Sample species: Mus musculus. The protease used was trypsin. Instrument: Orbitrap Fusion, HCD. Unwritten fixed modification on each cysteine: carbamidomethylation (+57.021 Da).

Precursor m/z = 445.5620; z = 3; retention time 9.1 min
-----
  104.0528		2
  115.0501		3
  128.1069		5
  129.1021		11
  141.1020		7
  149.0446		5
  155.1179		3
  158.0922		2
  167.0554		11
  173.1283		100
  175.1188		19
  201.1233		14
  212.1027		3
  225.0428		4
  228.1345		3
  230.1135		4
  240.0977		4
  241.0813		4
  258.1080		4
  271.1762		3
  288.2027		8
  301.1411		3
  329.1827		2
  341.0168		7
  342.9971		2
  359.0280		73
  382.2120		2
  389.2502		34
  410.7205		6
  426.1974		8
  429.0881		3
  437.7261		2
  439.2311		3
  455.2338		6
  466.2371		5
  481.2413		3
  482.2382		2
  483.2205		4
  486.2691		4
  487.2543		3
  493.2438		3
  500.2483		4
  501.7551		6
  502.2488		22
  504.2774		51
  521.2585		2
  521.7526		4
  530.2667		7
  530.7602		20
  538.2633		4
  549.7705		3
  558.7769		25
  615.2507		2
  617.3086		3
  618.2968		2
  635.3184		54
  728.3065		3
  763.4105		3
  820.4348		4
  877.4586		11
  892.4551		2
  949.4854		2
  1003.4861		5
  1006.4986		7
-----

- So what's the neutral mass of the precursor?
  1333.664 Da. Working: subtract the proton mass 1.00728 from the m/z, then multiply by 3.

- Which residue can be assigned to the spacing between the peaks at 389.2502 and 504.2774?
  The interval measures 115.0272 and matches aspartate (D), residue mass 115.0269.

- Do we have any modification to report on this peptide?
  Yes, the following: a diglycine remnant of ubiquitin on K5.

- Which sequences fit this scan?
  TVQEK(gg)MDTIR
Assignment confidence: high, 99%

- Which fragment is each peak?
  104.0528 [imm(M)], 158.0922 [y1-NH3], 173.1283 [a2], 175.1188 [y1], 201.1233 [b2], 228.1345 [internal VQ], 230.1135 [internal QE-CO], 240.0977 [internal QE-H2O], 258.1080 [internal QE], 271.1762 [y2-NH3], 288.2027 [y2], 329.1827 [b3], 389.2502 [y3], 439.2311 [y6^2+], 482.2382 [internal QEK(gg)-H2O], 486.2691 [y4-H2O], 487.2543 [y4-NH3], 500.2483 [internal QEK(gg)], 504.2774 [y4], 558.7769 [y8-H2O^2+], 618.2968 [y5-NH3], 635.3184 [y5], 877.4586 [y6], 1006.4986 [y7]

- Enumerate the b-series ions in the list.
  b2 and b3.

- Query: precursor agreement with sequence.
  The m/z should be 445.5626 in theory, so the error is -1.4 ppm.